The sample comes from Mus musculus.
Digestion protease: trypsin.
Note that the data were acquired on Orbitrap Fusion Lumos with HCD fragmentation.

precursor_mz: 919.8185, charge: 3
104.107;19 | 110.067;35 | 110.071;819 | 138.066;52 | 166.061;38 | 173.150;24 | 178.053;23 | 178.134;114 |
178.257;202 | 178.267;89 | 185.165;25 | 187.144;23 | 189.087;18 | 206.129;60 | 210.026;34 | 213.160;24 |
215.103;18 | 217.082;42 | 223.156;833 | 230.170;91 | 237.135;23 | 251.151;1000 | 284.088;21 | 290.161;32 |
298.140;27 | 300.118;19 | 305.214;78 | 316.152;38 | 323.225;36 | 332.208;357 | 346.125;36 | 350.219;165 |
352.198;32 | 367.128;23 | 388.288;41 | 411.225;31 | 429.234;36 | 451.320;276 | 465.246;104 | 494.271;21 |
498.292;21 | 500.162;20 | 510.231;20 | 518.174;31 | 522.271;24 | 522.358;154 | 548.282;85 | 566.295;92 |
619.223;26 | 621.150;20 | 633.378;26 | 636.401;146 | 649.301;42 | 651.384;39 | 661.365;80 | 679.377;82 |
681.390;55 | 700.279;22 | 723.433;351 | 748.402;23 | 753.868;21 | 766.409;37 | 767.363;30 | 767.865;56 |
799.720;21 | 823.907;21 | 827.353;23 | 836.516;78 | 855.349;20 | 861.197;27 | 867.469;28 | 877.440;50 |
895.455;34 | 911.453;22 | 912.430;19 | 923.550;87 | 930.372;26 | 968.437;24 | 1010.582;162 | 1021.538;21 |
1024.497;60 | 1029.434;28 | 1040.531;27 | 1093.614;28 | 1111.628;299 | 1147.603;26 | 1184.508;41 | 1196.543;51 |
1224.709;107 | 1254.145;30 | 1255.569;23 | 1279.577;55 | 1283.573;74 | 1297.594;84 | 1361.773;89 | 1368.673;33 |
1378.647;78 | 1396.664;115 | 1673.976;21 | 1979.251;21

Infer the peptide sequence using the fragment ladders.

Given a precursor m/z of 919.8185 and a charge of 3+, the neutral mass equals 2756.434 Da.

Start at 19.018 (water plus a proton) and follow the y series from the C-terminus:
y1 451.320: +432.302 = K(+304.21)
y2 522.358: +71.038 = A
y3 636.401: +114.043 = N
y4 723.433: +87.032 = S
y5 836.516: +113.083 = L/I
y6 923.550: +87.034 = S
y7 1010.582: +87.032 = S
y8 1111.628: +101.046 = T
y9 1224.709: +113.081 = L/I
y10 1361.773: +137.064 = H
Final y -> MH+: 1395.67 = a gap (residues unknown)

Beginning at a proton (1.007), read the b ions from the N-terminus:
b2 251.151: +250.144 = a mass that would fit H + L/I
b3 350.219: +99.068 = V
b4 465.246: +115.027 = D
b5 566.295: +101.049 = T
b6 679.377: +113.082 = L/I
b7 766.409: +87.032 = S
b8 895.455: +129.046 = E
b9 1024.497: +129.042 = E
b11 1196.543: +172.046 = a mass that would fit D + G
b12 1297.594: +101.051 = T
b13 1396.664: +99.070 = V

Reading, N- to C-terminus: [250.144 Da]VDTLSEE[172.046 Da]TVHLTSSLSNAK(tmtpro) (unresolved stretches are given as masses). L = Leu or Ile.

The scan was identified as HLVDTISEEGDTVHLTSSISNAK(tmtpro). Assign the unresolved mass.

250.144: HL, 250.143 by calculation
172.046: GD, 172.048 by calculation
Its calculated mass is 2756.415 Da, and the precursor gives 2756.434.

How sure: very strong, 99%
Annotated peaks: {"b2": 251.151, "a2": 223.156, "imm(H)": 110.071, "b3-H2O": 332.208, "y4": 723.433, "y8": 1111.628, "y1": 451.320, "b3": 350.219, "y7": 1010.582, "y2": 522.358, "y3": 636.401, "b13": 1396.664, "y9": 1224.709, "b4": 465.246, "b5": 566.295, "y10": 1361.773, "y6": 923.550, "b5-H2O": 548.282, "b12": 1297.594, "b6": 679.377, "b6-H2O": 661.365, "tag ion": 305.214, "y5": 836.516, "b13-H2O": 1378.647, "b9": 1024.497, "b12-H2O": 1279.577, "y10 2+": 681.390, "b11": 1196.543, "b8-H2O": 877.440, "DT internal": 217.082, "b12 2+": 649.301, "a6": 651.384, "VDT internal": 316.152, "b7": 766.409, "SEE internal": 346.125, "LVDT internal": 429.234, "b8": 895.455, "a13": 1368.673, "HLT internal": 352.198, "y21 2+": 1254.145, "b14 2+": 767.363, "y8-H2O": 1093.614, "y14 2+": 867.469, "VDT-H2O internal": 298.140, "LV-CO internal": 185.165, "LV internal": 213.160, "b7-H2O": 748.402, "VH internal": 237.135, "b15 2+": 823.907, "TS internal": 189.087, "VD internal": 215.103}